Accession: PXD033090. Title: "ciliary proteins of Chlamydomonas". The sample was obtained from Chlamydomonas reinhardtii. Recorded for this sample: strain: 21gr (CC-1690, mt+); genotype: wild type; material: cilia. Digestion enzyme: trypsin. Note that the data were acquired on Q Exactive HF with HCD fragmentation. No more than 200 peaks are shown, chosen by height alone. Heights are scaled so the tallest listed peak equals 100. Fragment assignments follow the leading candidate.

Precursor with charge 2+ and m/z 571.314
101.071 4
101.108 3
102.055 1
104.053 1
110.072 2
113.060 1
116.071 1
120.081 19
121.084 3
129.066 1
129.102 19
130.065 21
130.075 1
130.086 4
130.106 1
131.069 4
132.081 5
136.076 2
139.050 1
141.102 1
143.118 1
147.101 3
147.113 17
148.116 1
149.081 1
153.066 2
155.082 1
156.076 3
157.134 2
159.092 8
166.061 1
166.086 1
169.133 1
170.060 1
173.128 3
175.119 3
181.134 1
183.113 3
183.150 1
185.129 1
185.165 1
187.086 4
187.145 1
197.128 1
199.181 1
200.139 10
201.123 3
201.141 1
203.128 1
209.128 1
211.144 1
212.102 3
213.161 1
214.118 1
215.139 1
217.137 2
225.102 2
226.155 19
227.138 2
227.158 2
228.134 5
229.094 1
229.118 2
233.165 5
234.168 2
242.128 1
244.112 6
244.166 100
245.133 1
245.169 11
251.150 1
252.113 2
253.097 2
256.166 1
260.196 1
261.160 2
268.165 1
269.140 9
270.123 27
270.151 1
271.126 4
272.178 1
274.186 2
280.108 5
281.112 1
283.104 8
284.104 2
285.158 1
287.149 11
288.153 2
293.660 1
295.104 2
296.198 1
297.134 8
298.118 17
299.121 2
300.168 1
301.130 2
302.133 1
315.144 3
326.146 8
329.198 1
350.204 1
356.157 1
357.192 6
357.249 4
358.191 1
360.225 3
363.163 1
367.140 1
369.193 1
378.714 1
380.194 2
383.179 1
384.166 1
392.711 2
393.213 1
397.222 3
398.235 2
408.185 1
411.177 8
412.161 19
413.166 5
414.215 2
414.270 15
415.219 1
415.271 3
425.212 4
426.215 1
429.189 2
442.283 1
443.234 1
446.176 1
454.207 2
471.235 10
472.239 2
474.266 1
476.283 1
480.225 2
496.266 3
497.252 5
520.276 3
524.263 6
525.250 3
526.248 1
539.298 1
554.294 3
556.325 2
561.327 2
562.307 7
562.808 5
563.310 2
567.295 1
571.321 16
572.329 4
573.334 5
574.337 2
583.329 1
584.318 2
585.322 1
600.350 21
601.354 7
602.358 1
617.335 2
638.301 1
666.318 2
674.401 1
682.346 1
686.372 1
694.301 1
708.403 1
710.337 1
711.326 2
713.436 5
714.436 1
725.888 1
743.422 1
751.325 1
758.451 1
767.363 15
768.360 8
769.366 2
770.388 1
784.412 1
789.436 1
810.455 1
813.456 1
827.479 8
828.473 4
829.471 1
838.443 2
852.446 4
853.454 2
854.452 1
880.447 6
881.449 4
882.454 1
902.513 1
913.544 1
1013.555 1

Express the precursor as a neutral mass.
Taking the proton mass 1.00728 off the m/z and then multiplying by 2 gives 1140.613 Da.

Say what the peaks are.
147.113 -> y1 | 244.166 -> y2 | 357.249 -> y3 | 414.270 -> y4 | 600.350 -> y5 | 713.436 -> y6 | 827.479 -> y7 | 1013.555 -> y8 | 315.144 -> b2 | 429.189 -> b3 | 129.102 -> y1-H2O | 130.086 -> y1-NH3 | 226.155 -> y2-H2O | 227.138 -> y2-NH3 | 583.329 -> y5-NH3 | 810.455 -> y7-NH3 | 297.134 -> b2-H2O | 298.118 -> b2-NH3 | 411.177 -> b3-H2O | 412.161 -> b3-NH3 | 524.263 -> b4-H2O | 525.250 -> b4-NH3 | 710.337 -> b5-H2O | 711.326 -> b5-NH3 | 767.363 -> b6-H2O | 880.447 -> b7-H2O | 101.071 -> a1 | 287.149 -> a2 | 562.307 -> precursor-H2O++ | 183.150 -> LP-CO internal | 200.139 -> NI-CO internal | 211.144 -> LP internal | 228.134 -> NI internal | 268.165 -> GLP internal | 272.178 -> IW-CO internal | 300.168 -> IW internal | 301.130 -> WN internal | 357.192 -> IWG internal | 414.215 -> WNI internal | 471.235 -> NIWG internal | 101.108 -> imm(K) | 159.092 -> imm(W) | 148.116 -> y1 iso1 | 201.141 -> NI-CO internal iso1 | 227.158 -> y2-H2O iso1 | 245.169 -> y2 iso1 | 288.153 -> a2 iso1 | 299.121 -> b2-NH3 iso1 | 413.166 -> b3-NH3 iso1 | 415.271 -> y4 iso1 | 472.239 -> NIWG internal iso1 | 562.808 -> precursor-H2O++ iso1 | 563.310 -> precursor-H2O++ iso2 | 601.354 -> y5 iso1 | 602.358 -> y5 iso2 | 714.436 -> y6 iso1 | 768.360 -> b6-H2O iso1 | 769.366 -> b6-H2O iso2 | 881.449 -> b7-H2O iso1 | 882.454 -> b7-H2O iso2

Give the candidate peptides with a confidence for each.
QWNIWGLPK
Probability correct: 99%
Next best: none close